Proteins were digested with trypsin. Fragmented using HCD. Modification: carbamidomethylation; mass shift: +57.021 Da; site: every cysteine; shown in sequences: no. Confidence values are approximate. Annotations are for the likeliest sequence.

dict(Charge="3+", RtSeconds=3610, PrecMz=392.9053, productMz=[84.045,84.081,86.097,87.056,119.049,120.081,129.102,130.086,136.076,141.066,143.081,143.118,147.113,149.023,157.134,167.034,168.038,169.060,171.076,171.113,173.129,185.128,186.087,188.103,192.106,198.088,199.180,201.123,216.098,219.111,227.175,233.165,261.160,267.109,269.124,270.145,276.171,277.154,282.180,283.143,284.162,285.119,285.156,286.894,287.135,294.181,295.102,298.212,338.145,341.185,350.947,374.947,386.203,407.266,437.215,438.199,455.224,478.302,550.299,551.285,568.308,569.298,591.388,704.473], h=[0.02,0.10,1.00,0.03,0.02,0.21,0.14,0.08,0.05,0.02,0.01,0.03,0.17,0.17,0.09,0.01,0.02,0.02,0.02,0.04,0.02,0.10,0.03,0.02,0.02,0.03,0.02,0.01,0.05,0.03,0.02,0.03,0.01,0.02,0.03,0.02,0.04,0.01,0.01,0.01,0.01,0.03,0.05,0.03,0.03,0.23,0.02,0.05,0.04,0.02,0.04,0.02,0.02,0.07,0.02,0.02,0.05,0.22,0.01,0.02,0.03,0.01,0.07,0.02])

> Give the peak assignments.
147.113 → y1 +K
294.181 → y2 +F
407.266 → y3 +L
478.302 → y4 +A
591.388 → y5 +I
704.473 → y6 +L
171.113 → b2 +VA
285.156 → b3 +N
386.203 → b4 +T
129.102 → y1-H2O
130.086 → y1-NH3
276.171 → y2-H2O
277.154 → y2-NH3
455.224 → b5-H2O
568.308 → b6-H2O
569.298 → b6-NH3
143.118 → a2
157.134 → internal IA-CO
173.129 → internal SL-CO
185.128 → internal IA
186.087 → internal AN
188.103 → internal NT-CO
198.088 → internal NT-H2O
199.180 → internal LI-CO
201.123 → internal SL
216.098 → internal NT
227.175 → internal LI
233.165 → internal LF-CO
261.160 → internal LF
269.124 → internal ANT-H2O
287.135 → internal ANT
298.212 → internal LIA
84.081 → K-NH3 immonium
86.097 → L/I immonium
87.056 → N immonium
120.081 → F immonium

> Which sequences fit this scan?
VANTSLIALFK (0.99)

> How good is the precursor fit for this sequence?
The error is +2.3 ppm, given a calculated m/z of 392.9044.

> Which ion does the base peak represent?
The peak at m/z 86.097 belongs to L/I immonium, i.e. the immonium ion of leucine or isoleucine.